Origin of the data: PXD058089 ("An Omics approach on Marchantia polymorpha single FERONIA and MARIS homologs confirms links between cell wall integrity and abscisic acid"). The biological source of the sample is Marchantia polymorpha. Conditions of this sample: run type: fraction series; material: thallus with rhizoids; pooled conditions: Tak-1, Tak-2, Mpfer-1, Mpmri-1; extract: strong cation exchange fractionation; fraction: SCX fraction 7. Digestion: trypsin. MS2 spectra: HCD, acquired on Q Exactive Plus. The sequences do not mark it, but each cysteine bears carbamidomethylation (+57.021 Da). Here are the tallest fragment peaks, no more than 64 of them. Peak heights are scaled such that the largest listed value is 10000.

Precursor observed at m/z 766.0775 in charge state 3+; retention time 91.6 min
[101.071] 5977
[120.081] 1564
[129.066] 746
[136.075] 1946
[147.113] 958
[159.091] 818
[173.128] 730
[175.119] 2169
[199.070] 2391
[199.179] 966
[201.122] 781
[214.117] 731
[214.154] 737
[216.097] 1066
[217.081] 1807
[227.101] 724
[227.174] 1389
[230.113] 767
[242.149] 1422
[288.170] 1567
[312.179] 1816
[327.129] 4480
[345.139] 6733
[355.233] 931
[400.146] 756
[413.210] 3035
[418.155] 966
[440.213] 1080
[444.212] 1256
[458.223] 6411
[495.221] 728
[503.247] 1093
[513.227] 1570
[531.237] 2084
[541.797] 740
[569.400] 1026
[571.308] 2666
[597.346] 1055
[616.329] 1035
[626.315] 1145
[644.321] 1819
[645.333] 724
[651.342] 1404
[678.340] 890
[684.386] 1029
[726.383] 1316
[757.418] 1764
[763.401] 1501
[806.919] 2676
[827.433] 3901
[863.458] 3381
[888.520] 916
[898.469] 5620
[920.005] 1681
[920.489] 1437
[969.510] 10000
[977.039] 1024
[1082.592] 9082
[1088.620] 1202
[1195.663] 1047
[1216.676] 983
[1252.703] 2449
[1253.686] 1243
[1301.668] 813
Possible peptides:
1. DTQLLLSSDAGIIAATETAIHR	high
Modified residues: none; Monoisotopic mass: 2295.2070 Da; Mass error: +1.6 ppm; Share of listed intensity explained: 70%; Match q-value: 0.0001; Observed mass: 2295.211 Da
Fragment ions:
175.119	y1
312.179	y2
597.346	y5
726.383	y6
827.433	y7
898.469	y8
969.510	y9
1082.592	y10
541.797	y10++
1195.663	y11
1252.703	y12
763.401	y15++
806.919	y16++
863.458	y17++
920.005	y18++
217.081	b2
345.139	b3
458.223	b4
571.308	b5
684.386	b6
199.070	b2-H2O
327.129	b3-H2O
440.213	b4-H2O
129.066	internal AG
173.128	internal LS-CO
199.179	internal LL-CO
201.122	internal LS
214.154	internal QL-CO
227.174	internal LL
230.113	internal TQ
242.149	internal QL
355.233	internal QLL
101.071	imm Q